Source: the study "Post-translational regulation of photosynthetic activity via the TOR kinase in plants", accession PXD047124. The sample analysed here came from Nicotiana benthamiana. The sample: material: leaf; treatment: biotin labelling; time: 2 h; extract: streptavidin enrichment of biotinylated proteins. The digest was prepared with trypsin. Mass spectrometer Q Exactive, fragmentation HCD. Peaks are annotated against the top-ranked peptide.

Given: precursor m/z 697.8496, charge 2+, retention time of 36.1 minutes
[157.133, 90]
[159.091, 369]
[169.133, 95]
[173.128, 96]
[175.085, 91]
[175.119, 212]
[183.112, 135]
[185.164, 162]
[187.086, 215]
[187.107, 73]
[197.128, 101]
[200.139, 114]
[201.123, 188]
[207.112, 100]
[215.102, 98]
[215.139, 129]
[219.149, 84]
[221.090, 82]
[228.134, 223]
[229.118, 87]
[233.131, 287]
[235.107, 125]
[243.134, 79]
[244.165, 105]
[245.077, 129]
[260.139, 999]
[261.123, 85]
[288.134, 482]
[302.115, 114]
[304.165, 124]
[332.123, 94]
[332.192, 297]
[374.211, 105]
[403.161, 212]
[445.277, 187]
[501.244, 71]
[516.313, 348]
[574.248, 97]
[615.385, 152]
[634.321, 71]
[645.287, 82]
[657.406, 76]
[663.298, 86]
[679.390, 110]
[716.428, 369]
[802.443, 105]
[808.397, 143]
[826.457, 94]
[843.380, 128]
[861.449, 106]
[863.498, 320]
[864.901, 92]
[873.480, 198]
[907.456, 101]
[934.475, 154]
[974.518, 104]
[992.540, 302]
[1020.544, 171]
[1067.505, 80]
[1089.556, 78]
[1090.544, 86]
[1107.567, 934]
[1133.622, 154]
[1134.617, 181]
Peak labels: y3 +GQK 332.192 | y4 +L 445.277 | y5 +A 516.313 | y6 +V 615.385 | y7 +T 716.428 | y8 +F 863.498 | y9 +E 992.540 | y10 +D 1107.567 | b2 +TW 288.134 | b3 +D 403.161 | y10-H2O 1089.556 | y10-NH3 1090.544 | a2 260.139 | TV-CO internal 173.128 | TV-H2O internal 183.112 | TV internal 201.123 | DE internal 245.077 | WD internal 302.115 | immonium W 159.091
Peptide: TWDEFTVALGQK (0.99)
Molecular formula: C64H95N15O20
Theoretical neutral mass: 1393.6878 Da
Precursor mass error: -2.2 ppm
Share of listed intensity explained: 52%
Cleavages seen: 8 of 11
Neutral mass: 1393.685 Da
Order taken from the database: T1-W2, G10-K12